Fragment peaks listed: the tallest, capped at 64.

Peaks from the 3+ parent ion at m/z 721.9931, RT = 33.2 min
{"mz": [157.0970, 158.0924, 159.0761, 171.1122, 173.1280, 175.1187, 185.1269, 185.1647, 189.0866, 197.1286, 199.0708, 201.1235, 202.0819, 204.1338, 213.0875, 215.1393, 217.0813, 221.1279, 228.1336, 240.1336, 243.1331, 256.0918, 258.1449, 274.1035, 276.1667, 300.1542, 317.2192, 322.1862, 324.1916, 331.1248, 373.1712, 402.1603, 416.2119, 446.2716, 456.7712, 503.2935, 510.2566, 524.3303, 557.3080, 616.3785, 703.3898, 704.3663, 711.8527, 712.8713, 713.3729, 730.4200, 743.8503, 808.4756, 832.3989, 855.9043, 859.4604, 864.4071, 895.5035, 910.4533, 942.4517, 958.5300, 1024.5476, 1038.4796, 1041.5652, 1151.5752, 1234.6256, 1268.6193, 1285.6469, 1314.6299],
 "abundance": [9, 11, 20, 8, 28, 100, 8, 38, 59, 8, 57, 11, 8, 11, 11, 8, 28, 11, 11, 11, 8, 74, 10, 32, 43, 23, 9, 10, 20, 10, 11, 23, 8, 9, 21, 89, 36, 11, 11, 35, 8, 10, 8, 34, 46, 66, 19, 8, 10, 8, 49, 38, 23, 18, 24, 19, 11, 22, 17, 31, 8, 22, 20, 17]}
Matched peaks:
  175.1187 y1 +R
  446.2716 y4 +TVA
  503.2935 y5 +G
  616.3785 y6 +L
  730.4200 y7 +N
  859.4604 y8 +E
  958.5300 y9 +V
  743.8503 y13^2+
  217.0813 b2 +DT
  274.1035 b3 +G
  373.1712 b4 +V
  158.0924 y1-NH3
  1041.5652 y10-CH4SO
  711.8527 y13-CH4SO^2+
  199.0708 b2-H2O
  256.0918 b3-H2O
  189.0866 a2
  157.0970 int. GV
  159.0761 int. TG
  171.1122 int. LG
  173.1280 int. TV-CO
  201.1235 int. TV
  228.1336 int. NL
  240.1336 int. TGV-H2O
  258.1449 int. TGV
Ranked matches:
* DTGVGM(ox)THDEM(ox)VENLGTVAR 99%
Modified residues: oxidation on M6 and oxidation on M11 | Elemental formula: C86H142N26O35S2 | Precursor mass error: +0.1 ppm | Backbone bonds with an ion: 11 of 19 | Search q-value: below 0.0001 | Source protein: Heat shock protein 90 (PTTT1_LOCUS36965, A0A8J9SS28) | Protein positions: 85-104 | Protein's organism: Phaeodactylum tricornutum | Observed mass: 2162.957 Da | Residues the ladder does not order: D1-T2, G5-T7, H8-M11, T17-A19

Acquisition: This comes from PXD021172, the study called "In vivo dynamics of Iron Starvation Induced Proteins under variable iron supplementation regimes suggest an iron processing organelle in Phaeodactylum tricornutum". The sample analysed here came from Phaeodactylum tricornutum. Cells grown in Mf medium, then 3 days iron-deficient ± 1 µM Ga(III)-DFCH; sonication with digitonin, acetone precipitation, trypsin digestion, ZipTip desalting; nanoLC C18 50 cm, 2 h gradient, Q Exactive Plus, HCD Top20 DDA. Recorded for this sample: material: cells. Enzyme used for proteolysis: trypsin. Run on Q Exactive Plus.